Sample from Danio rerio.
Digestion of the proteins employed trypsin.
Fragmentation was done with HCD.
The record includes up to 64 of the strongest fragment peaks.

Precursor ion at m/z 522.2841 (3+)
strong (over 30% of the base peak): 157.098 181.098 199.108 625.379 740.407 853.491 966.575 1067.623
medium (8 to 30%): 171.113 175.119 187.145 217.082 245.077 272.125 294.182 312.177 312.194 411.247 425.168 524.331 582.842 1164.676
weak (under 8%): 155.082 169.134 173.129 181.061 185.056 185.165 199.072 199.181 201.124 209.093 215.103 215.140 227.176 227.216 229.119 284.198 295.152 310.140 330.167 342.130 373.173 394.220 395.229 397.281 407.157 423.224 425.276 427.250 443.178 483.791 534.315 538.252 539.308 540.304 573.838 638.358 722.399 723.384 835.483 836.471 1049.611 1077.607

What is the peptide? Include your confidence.
GVDEPTIIDTLVHR
How sure: firm, 99%

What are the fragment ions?
157.098 [b2], 171.113 [int PT-CO], 175.119 [y1], 181.098 [int PT-H2O], 187.145 [int TI-CO], 199.072 [int DT-H2O], 199.108 [int PT], 199.181 [int II-CO], 201.124 [int ID-CO], 215.103 [int VD], 215.140 [int TI], 217.082 [int DT], 227.176 [int II], 229.119 [int ID], 245.077 [int DE], 272.125 [b3], 294.182 [int PTI-H2O], 295.152 [y2-NH3], 312.177 [y2], 312.194 [int PTI], 330.167 [int IDT], 342.130 [int DEP], 394.220 [y3-NH3], 411.247 [y3], 425.276 [int PTII], 427.250 [y7++], 443.178 [int DEPT], 483.791 [y8++], 524.331 [y4], 534.315 [y9++], 540.304 [int PTIID], 573.838 [y10-H2O++], 582.842 [y10++], 625.379 [y5], 638.358 [y11-H2O++], 722.399 [y6-H2O], 723.384 [y6-NH3], 740.407 [y6], 835.483 [y7-H2O], 836.471 [y7-NH3], 853.491 [y7], 966.575 [y8], 1049.611 [y9-H2O], 1067.623 [y9], 1164.676 [y10]

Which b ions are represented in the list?
b2 and b3.

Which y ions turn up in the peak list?
y1, y2, y3, y4, y5, y6, y7, y8, y9 and y10.

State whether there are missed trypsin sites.
It has none.